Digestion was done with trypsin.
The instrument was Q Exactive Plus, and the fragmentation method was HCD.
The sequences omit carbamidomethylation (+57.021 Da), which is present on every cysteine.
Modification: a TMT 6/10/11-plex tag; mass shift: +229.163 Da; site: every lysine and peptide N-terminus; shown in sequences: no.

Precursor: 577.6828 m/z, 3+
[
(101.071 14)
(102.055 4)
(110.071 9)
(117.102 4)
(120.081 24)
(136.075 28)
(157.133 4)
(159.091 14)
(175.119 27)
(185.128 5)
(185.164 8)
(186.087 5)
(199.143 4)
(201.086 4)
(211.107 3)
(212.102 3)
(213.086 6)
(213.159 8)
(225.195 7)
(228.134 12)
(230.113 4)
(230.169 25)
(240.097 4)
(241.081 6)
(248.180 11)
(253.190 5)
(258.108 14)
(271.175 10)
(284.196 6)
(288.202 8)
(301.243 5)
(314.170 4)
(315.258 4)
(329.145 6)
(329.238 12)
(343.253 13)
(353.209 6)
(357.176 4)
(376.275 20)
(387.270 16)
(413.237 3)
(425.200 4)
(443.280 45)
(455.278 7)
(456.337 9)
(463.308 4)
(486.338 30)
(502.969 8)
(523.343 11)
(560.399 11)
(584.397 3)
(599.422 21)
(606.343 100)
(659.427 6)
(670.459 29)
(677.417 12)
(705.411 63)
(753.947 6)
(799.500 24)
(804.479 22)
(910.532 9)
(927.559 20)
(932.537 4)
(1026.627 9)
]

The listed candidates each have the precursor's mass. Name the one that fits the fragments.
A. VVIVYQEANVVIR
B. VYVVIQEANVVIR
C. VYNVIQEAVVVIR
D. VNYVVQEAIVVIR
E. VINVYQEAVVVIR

Best fit: D

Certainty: very high
Assigned peaks:
immonium Q 101.071
immonium E 102.055
immonium Y 136.075
int AI-28 157.133
y1 175.119
int AI 185.128
int IV-28 185.164
int VV 199.143
int EA 201.086
int IV 213.159
int VQ 228.134
int QE-28 230.113
cleaved tag 230.169
int QE-18 240.097
int QE 258.108
y2-17 271.175
int AIV 284.196
y2 288.202
a1 301.243
int EAI 314.170
int QEA 329.145
b1 329.238
int VQE 357.176
y3 387.270
int EAIV 413.237
b2 443.280
y8-18^2 455.278
y4 486.338
y5 599.422
b3 606.343
y6 670.459
a4 677.417
b4 705.411
y7 799.500
b5 804.479
y8-17 910.532
y8 927.559
b6 932.537
y9 1026.627